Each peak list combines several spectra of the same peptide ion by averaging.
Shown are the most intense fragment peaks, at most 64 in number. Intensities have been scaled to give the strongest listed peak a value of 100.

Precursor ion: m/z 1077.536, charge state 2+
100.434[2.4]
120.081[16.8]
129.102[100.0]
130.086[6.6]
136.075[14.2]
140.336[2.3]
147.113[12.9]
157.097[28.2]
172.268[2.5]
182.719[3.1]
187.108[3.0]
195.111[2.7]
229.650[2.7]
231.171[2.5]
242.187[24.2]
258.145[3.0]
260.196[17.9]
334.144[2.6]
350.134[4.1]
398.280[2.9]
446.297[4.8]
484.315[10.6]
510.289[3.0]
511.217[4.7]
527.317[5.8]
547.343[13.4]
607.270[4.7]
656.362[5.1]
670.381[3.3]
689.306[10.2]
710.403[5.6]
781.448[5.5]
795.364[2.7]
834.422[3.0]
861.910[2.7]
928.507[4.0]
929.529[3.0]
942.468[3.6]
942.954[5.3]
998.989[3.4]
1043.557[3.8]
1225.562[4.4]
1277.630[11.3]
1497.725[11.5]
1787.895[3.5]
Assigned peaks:
m/z 120.081: Imm-F
m/z 129.102: y(1)-H2O
m/z 130.086: y(1)-NH3
m/z 136.075: Imm-Y
m/z 147.113: y(1)
m/z 242.187: y(2)-H2O
m/z 260.196: y(2)
m/z 334.144: int. DFA
m/z 350.134: int. SFD
m/z 446.297: y(4)
m/z 484.315: b(4)
m/z 547.343: y(5)
m/z 710.403: y(6)
m/z 781.448: y(7)
m/z 795.364: b(13)-H2O^2
m/z 928.507: y(8)
m/z 1043.557: y(9)
m/z 1277.630: y(11)
m/z 1497.725: y(13)
Sequences that fit: {"LLKEE(co2)GYSFDFAYTSVLK": "likely", "LLKE(co2)EGYSFDFAYTSVLK": "long shot"}
The site of the modification is ambiguous.
Protein's organism: Escherichia coli

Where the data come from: Organism of origin: Escherichia coli. MS2 fragmentation method: HCD.